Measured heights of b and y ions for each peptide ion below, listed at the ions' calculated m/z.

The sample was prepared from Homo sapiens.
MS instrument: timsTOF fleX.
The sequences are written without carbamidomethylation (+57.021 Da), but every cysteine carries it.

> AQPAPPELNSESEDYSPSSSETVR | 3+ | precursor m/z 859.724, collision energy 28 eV
368.193	79	b4
431.717	69	y8^2
465.246	48	b5
475.233	64	y9^2
504.278	34	y4
562.298	41	b6
591.310	19	y5
614.278	51	y11^2
678.342	46	y6
691.341	43	b7
722.315	38	y13^2
765.374	40	y7
786.837	74	y14^2
804.425	40	b8
830.353	56	y15^2
862.427	100	y8
887.374	80	y16^2
918.468	22	b9
943.916	43	y17^2
949.458	33	y9
1005.500	8	b10
1105.490	50	y20^2
1112.522	26	y10
1134.543	31	b11
1189.535	45	y22^2
1227.549	47	y11
1253.564	6	y23^2
1465.644	32	b14

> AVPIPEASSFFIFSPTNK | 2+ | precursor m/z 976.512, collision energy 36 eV
268.166	67	b3
381.250	54	b4
459.256	37	y4
546.288	10	y5
607.345	100	b6
678.382	46	b7
693.357	50	y6
806.441	42	y7
852.446	21	b9
953.509	50	y8
999.515	29	b10
1146.583	20	b11
1345.679	38	y12
1406.735	67	b13
1493.767	23	b14
1571.774	28	y14

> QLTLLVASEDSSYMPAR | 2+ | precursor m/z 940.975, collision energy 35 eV
343.209	100	y3
456.282	68	b4
637.313	26	y5
668.434	54	b6
739.471	10	b7
811.377	64	y7
926.404	54	y8
1070.573	43	b10
1213.515	83	y11
1244.637	63	b12
1312.584	56	y12
1538.741	36	b14

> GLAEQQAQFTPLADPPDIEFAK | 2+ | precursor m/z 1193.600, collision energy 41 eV
916.477	100	y8
973.474	85	b9
1074.521	57	b10
1312.678	62	y12
1355.695	98	b13
1470.722	68	b14

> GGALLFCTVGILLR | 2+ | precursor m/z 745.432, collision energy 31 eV
299.171	57	b4
401.287	47	y3
412.255	87	b5
514.371	38	y4
559.324	43	b6
571.393	100	y5
670.461	37	y6
719.354	45	b7
771.509	58	y7
820.402	15	b8
919.471	37	b9
931.539	29	y8
1078.608	32	y9
1089.576	25	b11
1191.692	23	y10
1202.660	39	b12
1375.813	45	y12

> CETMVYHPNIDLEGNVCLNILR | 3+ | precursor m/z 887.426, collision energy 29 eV
515.330	68	y4
529.792	59	y9^2
621.237	28	b5
628.414	60	y5
680.787	36	b11^2
737.329	40	b12^2
784.300	25	b6
788.445	100	y6
801.850	45	b13^2
887.382	40	b15^2
887.513	24	y7
921.359	52	b7
936.916	45	b16^2
938.989	36	y16^2
1058.578	31	y9
1132.455	55	b9
1186.099	51	y20^2
1243.579	25	b21^2